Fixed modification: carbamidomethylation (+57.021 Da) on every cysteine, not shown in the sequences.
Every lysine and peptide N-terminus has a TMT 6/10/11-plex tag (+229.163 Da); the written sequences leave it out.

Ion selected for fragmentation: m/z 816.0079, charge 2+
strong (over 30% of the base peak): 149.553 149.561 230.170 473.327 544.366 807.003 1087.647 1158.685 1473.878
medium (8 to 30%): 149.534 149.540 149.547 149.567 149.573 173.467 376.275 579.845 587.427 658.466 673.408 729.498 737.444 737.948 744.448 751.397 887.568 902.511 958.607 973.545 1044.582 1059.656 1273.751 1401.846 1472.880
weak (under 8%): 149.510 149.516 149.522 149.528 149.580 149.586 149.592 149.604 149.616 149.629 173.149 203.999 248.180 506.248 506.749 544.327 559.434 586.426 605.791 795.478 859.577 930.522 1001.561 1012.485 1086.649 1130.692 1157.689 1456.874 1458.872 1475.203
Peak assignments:
230.170 tag ion
376.275 y1
473.327 y2
544.327 b7²⁺
544.366 y3
559.434 a1
579.845 b8²⁺
587.427 b1
658.466 b2
673.408 y4
729.498 b3
744.448 y5
807.003 prec-H2O²⁺
859.577 a5
887.568 b5
902.511 y7
958.607 b6
973.545 y8
1044.582 y9
1059.656 a7
1087.647 b7
1130.692 a8
1158.685 b8
Sequence: KAASAAEAPK [confident, 99%]
PTMs: only the fixed ones
Chemical formula: C64[13C]12H130N15[15N]3O20
Precursor error: -0.6 ppm
Explained intensity: 56%
Bonds covered: 8 of 9
Protein: Meiotic expression up-regulated protein 6 PH domain-containing protein (CTHT_0073550, G0SHV9)
Residues: 392-401
Species: Chaetomium thermophilum
Observed mass: 1630.001 Da

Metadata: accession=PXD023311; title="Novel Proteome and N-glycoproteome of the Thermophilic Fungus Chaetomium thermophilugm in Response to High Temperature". The material is from Thermochaetoides thermophila. Recorded for this sample: strain: CGMCC 3.17990; material: mycelium; medium: CCM medium; time: 3 days growth; temperature: 30, 50 and 55 °C mixed in one TMT set; fraction: 10. The peptides come from proteins digested with trypsin. Recorded with HCD fragmentation (instrument: Q Exactive Plus).